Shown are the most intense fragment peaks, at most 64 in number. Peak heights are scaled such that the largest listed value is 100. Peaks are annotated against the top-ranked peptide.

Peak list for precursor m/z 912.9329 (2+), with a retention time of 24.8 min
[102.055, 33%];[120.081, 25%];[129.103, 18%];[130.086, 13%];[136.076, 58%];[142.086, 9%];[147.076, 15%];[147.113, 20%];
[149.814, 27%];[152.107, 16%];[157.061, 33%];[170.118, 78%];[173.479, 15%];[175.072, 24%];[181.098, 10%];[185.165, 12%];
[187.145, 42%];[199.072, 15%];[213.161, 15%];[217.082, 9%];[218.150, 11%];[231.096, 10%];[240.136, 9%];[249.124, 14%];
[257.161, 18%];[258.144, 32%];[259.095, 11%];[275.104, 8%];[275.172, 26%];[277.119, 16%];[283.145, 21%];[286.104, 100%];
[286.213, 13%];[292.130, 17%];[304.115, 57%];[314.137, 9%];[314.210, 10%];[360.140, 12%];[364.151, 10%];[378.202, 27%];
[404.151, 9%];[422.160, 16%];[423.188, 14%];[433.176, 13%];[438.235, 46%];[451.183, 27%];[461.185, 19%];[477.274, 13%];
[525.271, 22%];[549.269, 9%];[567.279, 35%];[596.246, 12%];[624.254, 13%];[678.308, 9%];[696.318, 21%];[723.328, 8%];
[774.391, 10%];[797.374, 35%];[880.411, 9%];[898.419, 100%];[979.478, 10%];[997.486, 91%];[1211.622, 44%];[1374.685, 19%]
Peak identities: {"y1 +K": 147.113, "y2 +Q": 275.172, "y3 +Y": 438.235, "y4 +E": 567.279, "y5 +E": 696.318, "y6 +T": 797.374, "y7 +T": 898.419, "y8 +V": 997.486, "y9 +K[+86.0368]": 1211.622, "y10 +Y": 1374.685, "b2 +SS": 175.072, "b3 +E": 304.115, "b4 +F": 451.183, "y1-H2O": 129.103, "y1-NH3": 130.086, "y2-H2O": 257.161, "y2-NH3": 258.144, "y4-H2O": 549.269, "y5-H2O": 678.308, "y7-H2O": 880.411, "y8-H2O": 979.478, "b2-H2O": 157.061, "b3-H2O": 286.104, "b4-H2O": 433.176, "a2": 147.076, "a4": 423.188, "internal-SE-H2O": 199.072, "internal-SE": 217.082, "internal-TE": 231.096, "internal-EF-CO": 249.124, "internal-EE": 259.095, "internal-EF": 277.119, "internal-K[+86.0368]V-CO": 286.213, "internal-YQ": 292.130, "internal-K[+86.0368]V": 314.210, "internal-TEE": 360.140, "internal-SEF": 364.151, "internal-YK[+86.0368]": 378.202, "internal-EEY": 422.160, "internal-YK[+86.0368]V": 477.274, "internal-FYK[+86.0368]": 525.271, "Imm-E": 102.055, "Imm-F": 120.081, "Imm-Y": 136.076}
Candidate sequences: {"SSEFYK[+86.0368]VTTEEYQK": "90%"}
Chemical formula: C82H121N17O30
Calculated mass: 1823.8465 Da
Mass error: +2.6 ppm
Protein match: MICOS complex subunit Mic19 (Chchd3, Q9CRB9)
Location: 152-165
Organism: Mus musculus
Neutral mass: 1823.851 Da

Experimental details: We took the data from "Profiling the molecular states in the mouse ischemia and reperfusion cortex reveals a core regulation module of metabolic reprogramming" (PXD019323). Sample organism: Mus musculus. Peptides were produced with trypsin as the protease. Tandem mass spectra were obtained on Q Exactive Plus by means of HCD fragmentation.